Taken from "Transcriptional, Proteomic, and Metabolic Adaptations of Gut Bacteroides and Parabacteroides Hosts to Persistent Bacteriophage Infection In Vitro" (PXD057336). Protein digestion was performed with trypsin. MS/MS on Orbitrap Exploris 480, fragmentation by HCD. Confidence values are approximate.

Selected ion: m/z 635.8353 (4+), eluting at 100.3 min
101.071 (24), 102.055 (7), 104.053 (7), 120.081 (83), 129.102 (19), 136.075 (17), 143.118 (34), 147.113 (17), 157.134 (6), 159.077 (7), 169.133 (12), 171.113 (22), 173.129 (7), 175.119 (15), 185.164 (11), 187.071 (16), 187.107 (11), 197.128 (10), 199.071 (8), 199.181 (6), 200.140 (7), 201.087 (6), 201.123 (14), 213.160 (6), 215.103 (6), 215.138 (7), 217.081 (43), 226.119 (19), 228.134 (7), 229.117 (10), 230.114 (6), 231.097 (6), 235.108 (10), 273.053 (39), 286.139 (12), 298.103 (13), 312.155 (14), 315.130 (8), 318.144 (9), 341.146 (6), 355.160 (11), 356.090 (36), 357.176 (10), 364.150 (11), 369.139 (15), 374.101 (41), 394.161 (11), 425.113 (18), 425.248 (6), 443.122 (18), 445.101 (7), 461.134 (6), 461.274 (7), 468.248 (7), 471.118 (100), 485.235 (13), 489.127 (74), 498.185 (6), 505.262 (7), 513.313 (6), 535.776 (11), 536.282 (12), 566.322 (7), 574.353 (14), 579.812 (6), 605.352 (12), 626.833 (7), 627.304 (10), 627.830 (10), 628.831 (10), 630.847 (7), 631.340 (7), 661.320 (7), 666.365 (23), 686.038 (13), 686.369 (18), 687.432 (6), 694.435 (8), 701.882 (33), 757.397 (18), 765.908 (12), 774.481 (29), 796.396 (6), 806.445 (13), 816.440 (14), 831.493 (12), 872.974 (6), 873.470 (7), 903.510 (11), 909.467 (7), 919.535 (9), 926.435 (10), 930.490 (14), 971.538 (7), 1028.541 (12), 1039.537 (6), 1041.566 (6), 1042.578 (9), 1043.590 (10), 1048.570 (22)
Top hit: AVDAQPVDLTQAAENSVHAVVHIR, probability 99%
PTMs: none
Formula: C109H178N34O36
Calculated monoisotopic mass: 2539.3143 Da
Backbone bonds with an ion: 15 of 23
Order not shown by the fragments: A1-V2, P6-V7, N15-V17, A19-I23
Peaks accounted for: 101.07 [Q immonium], 102.06 [E immonium], 143.12 [a2], 171.11 [b2], 175.12 [y1], 286.14 [b3], 312.16 [int. PVD], 315.13 [int. DAQ], 357.18 [b4], 485.24 [b5], 566.32 [y10^2], 630.85 [y11^2], 666.37 [y12^2], 686.04 [y19^3], 686.37 [y19^3 M+1], 694.44 [y6], 701.88 [y13^2], 757.40 [y14-NH3^2], 765.91 [y14^2], 816.44 [y15^2], 831.49 [y7], 872.97 [y16^2], 873.47 [y16^2 M+1], 909.47 [b9], 930.49 [y17^2], 1028.54 [y19^2]